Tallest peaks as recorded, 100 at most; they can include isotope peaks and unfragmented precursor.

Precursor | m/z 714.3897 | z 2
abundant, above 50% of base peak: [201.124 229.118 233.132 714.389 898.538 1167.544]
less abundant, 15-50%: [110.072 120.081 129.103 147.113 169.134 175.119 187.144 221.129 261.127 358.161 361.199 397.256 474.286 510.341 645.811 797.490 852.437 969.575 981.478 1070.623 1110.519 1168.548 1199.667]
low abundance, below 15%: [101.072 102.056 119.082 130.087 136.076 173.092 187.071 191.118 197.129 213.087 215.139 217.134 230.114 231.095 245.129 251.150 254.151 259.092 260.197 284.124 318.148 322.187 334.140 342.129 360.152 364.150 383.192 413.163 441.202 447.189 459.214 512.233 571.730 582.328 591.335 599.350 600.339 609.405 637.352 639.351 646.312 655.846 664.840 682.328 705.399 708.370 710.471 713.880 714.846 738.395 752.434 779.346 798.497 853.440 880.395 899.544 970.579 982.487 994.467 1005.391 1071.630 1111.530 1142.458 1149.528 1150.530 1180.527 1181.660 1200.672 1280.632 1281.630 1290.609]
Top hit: VEETATSTVLHIK 0.99
PTMs: none; Formula: C62H106N16O22; Backbone bonds with an ion: 10 of 12; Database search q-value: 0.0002; Protein: Titin (TTN, Q8WZ42); Position in protein: 25287-25299; Observed mass: 1426.765 Da
Matched peaks: 102.056 = immonium E; 110.072 = immonium H; 129.103 = y1-18; 130.087 = y1-17; 147.113 = y1; 201.124 = a2; 229.118 = b2; 260.197 = y2; 358.161 = b3; 397.256 = y3; 441.202 = b4-18; 459.214 = b4; 510.341 = y4; 512.233 = b5-18; 591.335 = y11-18^2; 600.339 = y11^2; 609.405 = y5; 655.846 = y12-18^2; 714.389 = p^2; 797.490 = y7; 798.497 = y7 iso1; 898.538 = y8; 899.544 = y8 iso1; 969.575 = y9; 970.579 = y9 iso1; 1070.623 = y10; 1071.630 = y10 iso1; 1181.660 = y11-18; 1199.667 = y11; 1200.672 = y11 iso1

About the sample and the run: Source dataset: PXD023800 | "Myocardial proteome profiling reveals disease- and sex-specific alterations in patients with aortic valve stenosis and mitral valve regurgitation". The biological source of the sample is Homo sapiens. Conditions of this sample: run type: pooled QC; method: Q Exactive HF-X, label-free data-dependent acquisition, unfractionated. Proteolysis: trypsin. Tandem mass spectra were obtained by HCD.